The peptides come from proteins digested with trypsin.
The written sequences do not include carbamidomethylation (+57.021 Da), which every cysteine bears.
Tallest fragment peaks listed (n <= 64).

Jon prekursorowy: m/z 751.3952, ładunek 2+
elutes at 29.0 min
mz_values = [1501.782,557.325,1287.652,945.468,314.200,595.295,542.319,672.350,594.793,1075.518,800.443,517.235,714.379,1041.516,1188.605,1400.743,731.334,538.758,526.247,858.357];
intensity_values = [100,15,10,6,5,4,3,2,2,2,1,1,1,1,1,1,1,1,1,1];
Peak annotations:
- 314.200: b3
- 542.319: b5
- 557.325: y5
- 594.793: y10^2
- 672.350: y6
- 800.443: y7
- 945.468: b8
- 1075.518: y9
- 1188.605: y10
- 1287.652: y11
- 1400.743: y12
- 1501.782: precursor
Ranked matches: {"TLVLDCKDPEIAK": 0.99}
Mods: only the fixed ones | Formula: C65H112N16O22S | Calculated monoisotopic mass: 1500.7858 Da | Precursor mass error: -6.6 ppm | Bond coverage: 8 of 12